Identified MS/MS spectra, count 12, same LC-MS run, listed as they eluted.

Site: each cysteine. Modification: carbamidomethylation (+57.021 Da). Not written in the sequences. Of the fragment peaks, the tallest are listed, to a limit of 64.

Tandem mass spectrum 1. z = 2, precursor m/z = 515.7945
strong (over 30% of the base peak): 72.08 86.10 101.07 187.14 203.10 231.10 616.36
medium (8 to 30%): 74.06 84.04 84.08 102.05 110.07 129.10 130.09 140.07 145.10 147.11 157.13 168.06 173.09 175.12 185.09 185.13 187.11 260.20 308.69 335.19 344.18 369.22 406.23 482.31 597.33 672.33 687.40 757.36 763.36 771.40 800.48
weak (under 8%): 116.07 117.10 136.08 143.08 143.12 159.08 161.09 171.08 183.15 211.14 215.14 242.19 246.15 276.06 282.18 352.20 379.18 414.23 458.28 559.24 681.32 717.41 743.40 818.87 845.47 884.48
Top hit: TEIAPIATSK, probability 0.99
Modified residues: none; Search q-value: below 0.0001; Protein's organism: Sparus aurata; Measured neutral mass: 1029.574 Da
Identified fragments:
ion	m/z
a1+	74.06
imm(E-H2O)	84.04
imm(K-NH3)	84.08
imm(L/I)	86.10
imm(E)	102.05
y1-H2O+	129.10
y1-NH3+	130.09
int AT-CO	145.10
y1+	147.11
int IA-CO	157.13
int AT	173.09
int PI-CO	183.15
int IA	185.13
a2+	203.10
int PI	211.14
b2+	231.10
int IAP	282.18
y6++	308.69
y3+	335.19
b3+	344.18
y4+	406.23
y6+	616.36
y7+	687.40
y8+	800.48

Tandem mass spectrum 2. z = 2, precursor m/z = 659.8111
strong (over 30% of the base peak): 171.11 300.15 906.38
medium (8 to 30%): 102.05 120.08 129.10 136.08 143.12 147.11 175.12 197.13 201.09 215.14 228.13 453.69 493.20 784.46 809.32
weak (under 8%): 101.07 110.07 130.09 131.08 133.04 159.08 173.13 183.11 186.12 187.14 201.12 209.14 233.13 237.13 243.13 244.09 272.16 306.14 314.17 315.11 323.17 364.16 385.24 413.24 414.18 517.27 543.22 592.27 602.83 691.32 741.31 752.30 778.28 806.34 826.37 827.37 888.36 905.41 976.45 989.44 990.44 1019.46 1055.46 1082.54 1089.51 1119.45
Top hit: VAEIPGCVEGCK, probability 0.99
Modified residues: only the fixed ones; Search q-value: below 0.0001; Protein's organism: Sparus aurata; Measured neutral mass: 1317.608 Da
Identified fragments:
ion	m/z
imm(E)	102.05
y1-H2O+	129.10
y1-NH3+	130.09
imm(C(cam))	133.04
a2+	143.12
y1+	147.11
b2+	171.11
int AE	201.09
int EI-CO	215.14
int EI	243.13
a3+	272.16
b3+	300.15
int AEI	314.17
int PGC	315.11
y3+	364.16
a4+	385.24
b4+	413.24
int PGCV	414.18
y8++	453.69
y4+	493.20
int PGCVE	543.22
y5+	592.27
y6+	752.30
y7+	809.32
y8-H2O+	888.36
y8+	906.38
y9+	1019.46

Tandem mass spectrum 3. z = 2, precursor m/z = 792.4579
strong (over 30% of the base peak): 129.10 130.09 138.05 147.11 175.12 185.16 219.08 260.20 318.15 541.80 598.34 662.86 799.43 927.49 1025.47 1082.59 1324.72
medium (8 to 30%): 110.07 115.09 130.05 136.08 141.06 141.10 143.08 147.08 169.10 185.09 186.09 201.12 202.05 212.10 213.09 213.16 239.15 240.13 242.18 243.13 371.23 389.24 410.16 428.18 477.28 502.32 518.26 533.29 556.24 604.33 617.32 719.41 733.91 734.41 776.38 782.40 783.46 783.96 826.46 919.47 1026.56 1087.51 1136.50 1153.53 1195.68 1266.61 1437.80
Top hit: VRKLEAANAELELK, probability 0.90
Modified residues: none; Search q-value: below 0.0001; Protein's organism: Sparus aurata; Measured neutral mass: 1582.901 Da
Identified fragments:
ion	m/z
int AA-CO	115.09
y1-H2O+	129.10
y1-NH3+	130.09
int AA	143.08
y1+	147.11
int AN	186.09
b2-NH3+	239.15
y2-H2O+	242.18
int LE	243.13
y2+	260.20
y3-H2O+	371.23
y3+	389.24
b9++	477.28
y4+	502.32
b10-NH3++	533.29
b10++	541.80
b11++	598.34
b12++	662.86
b13++	719.41
y13-NH3++	734.41
prec-H2O++	783.46
b10+	1082.59
b11+	1195.68
b12+	1324.72
b13+	1437.80

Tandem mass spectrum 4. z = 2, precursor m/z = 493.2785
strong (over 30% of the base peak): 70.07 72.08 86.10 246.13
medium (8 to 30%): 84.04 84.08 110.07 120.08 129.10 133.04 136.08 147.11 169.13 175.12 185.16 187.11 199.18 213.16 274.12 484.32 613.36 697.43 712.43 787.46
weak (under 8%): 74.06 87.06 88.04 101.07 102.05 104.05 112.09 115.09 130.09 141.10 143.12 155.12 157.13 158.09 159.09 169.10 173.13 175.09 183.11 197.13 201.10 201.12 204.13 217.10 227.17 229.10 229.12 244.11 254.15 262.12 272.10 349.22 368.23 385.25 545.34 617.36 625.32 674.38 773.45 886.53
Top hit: CLVEVPLR, probability 0.99
Modified residues: only the fixed ones; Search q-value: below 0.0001; Protein's organism: Sparus aurata; Measured neutral mass: 984.542 Da
Identified fragments:
ion	m/z
imm(P)	70.07
imm(V)	72.08
imm(E-H2O)	84.04
imm(L/I)	86.10
imm(E)	102.05
imm(R-NH3)	112.09
a1+	133.04
y1-NH3+	158.09
int VP-CO	169.13
y1+	175.12
int LV-CO	185.16
int VP	197.13
int VE-CO	201.12
int LV	213.16
int VE	229.12
a2+	246.13
b2+	274.12
y3-NH3+	368.23
y3+	385.25
y4+	484.32
y5+	613.36
y6+	712.43

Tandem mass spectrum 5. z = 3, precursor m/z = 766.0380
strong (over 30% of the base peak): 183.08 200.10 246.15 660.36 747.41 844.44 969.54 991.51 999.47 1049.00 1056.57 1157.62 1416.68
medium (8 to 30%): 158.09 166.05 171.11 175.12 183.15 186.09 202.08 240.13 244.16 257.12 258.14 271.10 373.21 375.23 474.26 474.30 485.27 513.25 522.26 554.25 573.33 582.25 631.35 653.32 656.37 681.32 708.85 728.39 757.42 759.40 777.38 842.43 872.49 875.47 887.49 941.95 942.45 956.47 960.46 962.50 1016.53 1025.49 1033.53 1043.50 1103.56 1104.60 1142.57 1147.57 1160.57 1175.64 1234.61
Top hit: AQVDSLEHPSESEGGLSVLDAR, probability 0.99
Modified residues: none; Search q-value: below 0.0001; Protein's organism: Sparus aurata; Measured neutral mass: 2295.092 Da
Identified fragments:
ion	m/z
y1-NH3+	158.09
y1+	175.12
b2-NH3+	183.08
b2+	200.10
int GLS-H2O	240.13
y2+	246.15
int GLS	258.14
y4+	474.26
y5+	573.33
y6+	660.36
y14++	708.85
y15++	777.38
y9+	887.49
y18++	941.95
y18++ iso1	942.45
y19++	999.47
y10+	1016.53
y20++	1049.00
y11+	1103.56
y14+	1416.68
Another precursor seems to contribute: AVGQALFSTGLQNPK [z=2] - b2+ 171.11, y2+ 244.16, y6+ 656.37, y7+ 757.42, y8+ 844.44, y9+ 991.51, y10+ 1104.60, y11+ 1175.64

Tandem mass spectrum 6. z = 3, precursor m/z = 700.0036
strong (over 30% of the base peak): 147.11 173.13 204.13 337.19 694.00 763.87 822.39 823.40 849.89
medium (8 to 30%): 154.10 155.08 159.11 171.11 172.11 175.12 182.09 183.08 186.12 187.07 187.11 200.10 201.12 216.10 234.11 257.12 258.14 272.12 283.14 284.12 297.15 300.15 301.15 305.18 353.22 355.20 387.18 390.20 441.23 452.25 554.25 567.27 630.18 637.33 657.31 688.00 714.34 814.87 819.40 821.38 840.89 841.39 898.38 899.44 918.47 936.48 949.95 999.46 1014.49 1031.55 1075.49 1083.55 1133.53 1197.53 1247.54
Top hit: QATVGDVNTGRPGMFDFTGK, probability 0.99
Modified residues: none; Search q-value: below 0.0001; Protein's organism: Sparus aurata; Measured neutral mass: 2096.989 Da
Identified fragments:
ion	m/z
y1+	147.11
int PG	155.08
a2+	172.11
int TV-CO	173.13
b2-H2O+	182.09
b2-NH3+	183.08
y2-H2O+	186.12
y2-NH3+	187.11
b2+	200.10
int TV	201.12
y2+	204.13
int NT	216.10
int TVG	258.14
int VGD	272.12
b3-H2O+	283.14
b3-NH3+	284.12
b3+	301.15
y3+	305.18
y4+	452.25
b6-H2O+	554.25
y5+	567.27
y12++	657.31
prec-H2O+++	694.00
y6+	714.34
y14++	763.87
b16-H2O++	814.87
y15++	821.38
y16-H2O++	840.89
y16-NH3++	841.39
y16++	849.89
y18++	949.95
y9+	999.46

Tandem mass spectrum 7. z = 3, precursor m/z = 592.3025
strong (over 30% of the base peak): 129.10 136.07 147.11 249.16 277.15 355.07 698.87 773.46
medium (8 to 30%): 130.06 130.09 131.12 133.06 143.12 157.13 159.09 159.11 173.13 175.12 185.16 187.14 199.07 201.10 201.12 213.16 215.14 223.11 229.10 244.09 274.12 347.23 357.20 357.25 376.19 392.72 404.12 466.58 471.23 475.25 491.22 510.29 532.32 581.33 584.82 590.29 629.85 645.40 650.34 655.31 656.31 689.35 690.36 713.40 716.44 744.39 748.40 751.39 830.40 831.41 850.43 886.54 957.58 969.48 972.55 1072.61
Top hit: ICDQWDALGALTQKR, probability 0.99
Modified residues: only the fixed ones; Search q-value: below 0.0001; Protein's organism: Sparus aurata; Measured neutral mass: 1773.886 Da
Identified fragments:
ion	m/z
imm(W)	159.09
y1+	175.12
b2+	274.12
int CDQ	404.12
y4+	532.32
y11++	629.85
y5+	645.40
y6+	716.44
y13++	751.39
y7+	773.46
y8+	886.54
y9+	957.58
y10+	1072.61

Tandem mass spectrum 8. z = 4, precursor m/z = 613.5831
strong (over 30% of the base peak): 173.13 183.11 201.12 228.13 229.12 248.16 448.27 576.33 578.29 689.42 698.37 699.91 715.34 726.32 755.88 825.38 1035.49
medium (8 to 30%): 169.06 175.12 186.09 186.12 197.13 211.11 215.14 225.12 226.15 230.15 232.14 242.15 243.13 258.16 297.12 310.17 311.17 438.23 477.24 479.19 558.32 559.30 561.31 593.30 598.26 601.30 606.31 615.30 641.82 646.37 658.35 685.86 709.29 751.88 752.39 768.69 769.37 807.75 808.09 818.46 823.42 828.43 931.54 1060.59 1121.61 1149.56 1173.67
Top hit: EVVQYYRDPKLELELQSLTK, probability 0.99
Modified residues: none; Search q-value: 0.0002; Protein's organism: Sparus aurata; Measured neutral mass: 2450.303 Da
Identified fragments:
ion	m/z
a2+	201.12
b2-H2O+	211.11
b2+	229.12
y2-H2O+	230.15
y2+	248.16
b3-H2O+	310.17
b4-H2O+	438.23
y4+	448.27
y5-H2O+	558.32
y5-NH3+	559.30
y5+	576.33
int YYRD	598.26
b5-H2O+	601.30
y6+	689.42
y12++	699.91
b12-H2O++	751.88
b12-H2O++ iso1	752.39
y7+	818.46
y8+	931.54
b8-H2O+	1035.49
y9+	1060.59
y10+	1173.67

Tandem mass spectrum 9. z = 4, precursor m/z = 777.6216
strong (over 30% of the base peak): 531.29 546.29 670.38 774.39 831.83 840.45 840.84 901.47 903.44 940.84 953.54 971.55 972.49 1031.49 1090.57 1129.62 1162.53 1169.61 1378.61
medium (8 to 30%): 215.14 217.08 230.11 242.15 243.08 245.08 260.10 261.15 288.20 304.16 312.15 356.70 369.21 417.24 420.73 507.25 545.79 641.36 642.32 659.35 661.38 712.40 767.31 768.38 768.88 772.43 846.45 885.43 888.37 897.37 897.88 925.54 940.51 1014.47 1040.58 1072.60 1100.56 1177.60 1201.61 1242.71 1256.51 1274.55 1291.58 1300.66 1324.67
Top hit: QMENADAERDIYDELLTQAEIQGNVNK, probability 0.90
Modified residues: none; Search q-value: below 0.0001; Protein's organism: Sparus aurata; Measured neutral mass: 3106.457 Da
Identified fragments:
ion	m/z
b2-NH3+	243.08
b2+	260.10
y2+	261.15
y5+	531.29
y6-NH3+	642.32
y6+	659.35
b13-H2O++	767.31
y7+	772.43
b14-H2O++	831.83
b14++	840.84
b15-H2O++	888.37
b15++	897.37
b15++ iso1	897.88
y8+	901.47
y10+	1100.56
y11+	1201.61
b11-NH3+	1256.51
Another precursor seems to contribute: IRELEAQISEMQEDLELER [z=3] - y2+ 304.16, y3+ 417.24, y4+ 546.29, b5+ 641.36, b6+ 712.40, y6+ 774.39, b7+ 840.45, y7+ 903.44, b8+ 953.54, y8+ 1031.49, y9+ 1162.53, b10+ 1169.61, y10+ 1291.58, b11+ 1300.66, y11+ 1378.61

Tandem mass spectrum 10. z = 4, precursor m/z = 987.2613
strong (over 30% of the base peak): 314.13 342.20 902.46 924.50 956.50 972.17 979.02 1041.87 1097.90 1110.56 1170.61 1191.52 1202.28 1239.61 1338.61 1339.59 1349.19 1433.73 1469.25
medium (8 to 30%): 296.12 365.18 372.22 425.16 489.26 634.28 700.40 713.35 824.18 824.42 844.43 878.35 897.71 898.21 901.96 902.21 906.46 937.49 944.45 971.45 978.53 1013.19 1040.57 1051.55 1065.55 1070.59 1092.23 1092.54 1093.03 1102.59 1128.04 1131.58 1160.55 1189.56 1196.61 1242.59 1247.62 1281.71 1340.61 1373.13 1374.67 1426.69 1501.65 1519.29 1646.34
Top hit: LVEPDTPASVAGLLAGDRLVFVNGESVEGESHQQVVAR, probability 0.90
Modified residues: none; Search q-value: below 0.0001; Protein's organism: Sparus aurata; Measured neutral mass: 3945.016 Da
Identified fragments:
ion	m/z
int PDT-H2O	296.12
int PDT	314.13
b3+	342.20
y6+	700.40
y13++	713.35
y35++++	901.96
y35++++ iso1	902.21
y35++++ iso2	902.46
y8+	924.50
y30+++	1041.87
y31+++	1065.55
y20++	1092.54
y32+++	1097.90
b22-NH3++	1102.59
y10+	1110.56
y33+++	1131.58
y21++	1170.61
y35+++	1202.28
y11+	1239.61
y23-H2O++	1247.62
y27++	1433.73
y28++	1469.25
y32++	1646.34

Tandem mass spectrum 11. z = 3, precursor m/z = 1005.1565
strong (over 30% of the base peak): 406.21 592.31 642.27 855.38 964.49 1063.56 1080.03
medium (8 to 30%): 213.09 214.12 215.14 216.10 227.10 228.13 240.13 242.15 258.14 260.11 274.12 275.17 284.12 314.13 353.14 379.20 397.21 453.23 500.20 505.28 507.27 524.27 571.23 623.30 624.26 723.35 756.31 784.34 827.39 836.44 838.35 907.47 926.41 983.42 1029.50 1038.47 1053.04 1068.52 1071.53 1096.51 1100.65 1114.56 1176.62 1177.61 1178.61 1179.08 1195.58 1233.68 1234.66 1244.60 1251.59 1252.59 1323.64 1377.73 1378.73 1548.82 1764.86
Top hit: NVPDASEAAPPTTPESSEGIVGALMSVMQK, probability 0.90
Modified residues: none; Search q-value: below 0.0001; Protein's organism: Sparus aurata; Measured neutral mass: 3012.448 Da
Identified fragments:
ion	m/z
int PD	213.09
b2+	214.12
int PE	227.10
int VGA	228.13
int AAP	240.13
int GAL	242.15
y2-NH3+	258.14
int MQ	260.11
y2+	275.17
int PDA	284.12
int PES	314.13
int PPTT	397.21
y3+	406.21
int PDASE	500.20
y4+	505.28
int PDASEA	571.23
y5+	592.31
int PPTTPE	623.30
y6+	723.35
b8+	784.34
a9+	827.39
y7+	836.44
b9-NH3+	838.35
b9+	855.38
y8+	907.47
y9+	964.49
y10+	1063.56
y21-NH3++	1071.53
y21++	1080.03
b13+	1251.59
b13+ iso1	1252.59

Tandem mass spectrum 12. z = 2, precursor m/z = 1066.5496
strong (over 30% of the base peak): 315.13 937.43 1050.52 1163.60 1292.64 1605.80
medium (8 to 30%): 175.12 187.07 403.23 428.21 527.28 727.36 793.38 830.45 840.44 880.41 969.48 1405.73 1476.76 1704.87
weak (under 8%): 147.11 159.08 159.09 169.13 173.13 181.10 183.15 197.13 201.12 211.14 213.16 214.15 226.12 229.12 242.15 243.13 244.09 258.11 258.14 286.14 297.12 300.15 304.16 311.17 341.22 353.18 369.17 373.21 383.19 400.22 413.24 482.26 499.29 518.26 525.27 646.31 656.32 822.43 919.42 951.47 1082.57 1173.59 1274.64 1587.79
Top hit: GEQLVEALELLGSFQDVER, probability 0.99
Modified residues: none; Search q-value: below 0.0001; Protein's organism: Sparus aurata; Measured neutral mass: 2131.085 Da
Identified fragments:
ion	m/z
a2+	159.08
y1+	175.12
b2+	187.07
int VE-CO	201.12
int LV	213.16
int QL-CO	214.15
int VE	229.12
int QL	242.15
int LE	243.13
int QD	244.09
int EQ	258.11
int LGS	258.14
b3-H2O+	297.12
int VEA	300.15
y2+	304.16
b3+	315.13
int QLV	341.22
a4+	400.22
y3+	403.23
int LVEA	413.24
b4+	428.21
a5+	499.29
y4+	518.26
b5+	527.28
y5+	646.31
b6+	656.32
b7+	727.36
y6+	793.38
b8-H2O+	822.43
b8+	840.44
y7+	880.41
y8-H2O+	919.42
y8+	937.43
b9-H2O+	951.47
b9+	969.48
y9+	1050.52
b10+	1082.57
y10+	1163.60
y11-H2O+	1274.64
y11+	1292.64
y12+	1405.73
y13+	1476.76
y14-H2O+	1587.79
y14+	1605.80
y15+	1704.87

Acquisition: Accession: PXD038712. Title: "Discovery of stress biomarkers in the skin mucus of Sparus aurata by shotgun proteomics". Material from Sparus aurata was analysed. Conditions of this sample: material: skin mucus; treatment: hypoxia. Digest: trypsin. Instrument of acquisition: Q Exactive.